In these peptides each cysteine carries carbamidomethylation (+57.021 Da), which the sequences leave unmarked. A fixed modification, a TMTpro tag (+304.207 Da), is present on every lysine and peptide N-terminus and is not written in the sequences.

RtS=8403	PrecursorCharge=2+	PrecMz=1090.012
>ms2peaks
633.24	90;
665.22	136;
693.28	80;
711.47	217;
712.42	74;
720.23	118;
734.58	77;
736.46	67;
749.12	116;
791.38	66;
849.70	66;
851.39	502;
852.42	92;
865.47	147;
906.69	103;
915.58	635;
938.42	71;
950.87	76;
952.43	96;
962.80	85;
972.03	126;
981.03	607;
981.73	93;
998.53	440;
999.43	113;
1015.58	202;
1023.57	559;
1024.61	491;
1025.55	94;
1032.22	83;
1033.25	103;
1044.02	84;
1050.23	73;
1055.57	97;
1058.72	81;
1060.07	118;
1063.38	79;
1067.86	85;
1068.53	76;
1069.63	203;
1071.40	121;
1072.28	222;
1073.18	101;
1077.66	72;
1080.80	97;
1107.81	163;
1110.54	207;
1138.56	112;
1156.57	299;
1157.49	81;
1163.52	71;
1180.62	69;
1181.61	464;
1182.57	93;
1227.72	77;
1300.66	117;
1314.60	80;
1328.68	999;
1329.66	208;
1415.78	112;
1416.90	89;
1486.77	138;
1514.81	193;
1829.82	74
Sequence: SQSEESASAFSADDLMSI (very strong)
Monoisotopic mass: 2177.9959 Da; Bond coverage: 10 of 17; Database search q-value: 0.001; Protein: Double-strand break repair protein MRE11 (MRE11, P49959); Residues: 531-548; Observed mass: 2178.009 Da; Cleavage: one end was not made by the enzyme; Residues whose order the peaks leave open: S1-E4, D13-L15, M16-I18
Peak assignments:
- 693.28: y6
- 736.46: b4
- 851.39: y8
- 852.42: y8 isotope
- 865.47: b5
- 952.43: b6
- 998.53: y9
- 999.43: y9 isotope
- 1023.57: b7
- 1069.63: y10
- 1110.54: b8
- 1138.56: y11-H2O
- 1156.57: y11
- 1157.49: y11 isotope
- 1163.52: b9-H2O
- 1181.61: b9
- 1182.57: b9 isotope
- 1227.72: y12
- 1300.66: a10
- 1314.60: y13
- 1328.68: b10
- 1329.66: b10 isotope
- 1415.78: b11
- 1416.90: b11 isotope
- 1486.77: b12
- 1829.82: b15

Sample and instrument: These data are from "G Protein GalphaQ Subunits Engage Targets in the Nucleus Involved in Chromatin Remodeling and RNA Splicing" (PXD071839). Sample species: Homo sapiens. Proximity labeling screen to identify signaling partners of the G protein alpha subunit Galphaq in HEK293A cells using TurboID fused to wild-type or constitutively active (Q209L) Galphaq, with a plasma membrane-targeted TurboID-CaaX as a non-specific control, each in triplicate. Biotinylated proteins were captured by streptavidin and quantified by TMT10plex multiplexed LC-MS/MS. Proteins were digested with trypsin. Mass spectrometer: Orbitrap Fusion. Fragmentation method: CID. Fragments were measured at unit resolution, so match them within 0.5 m/z.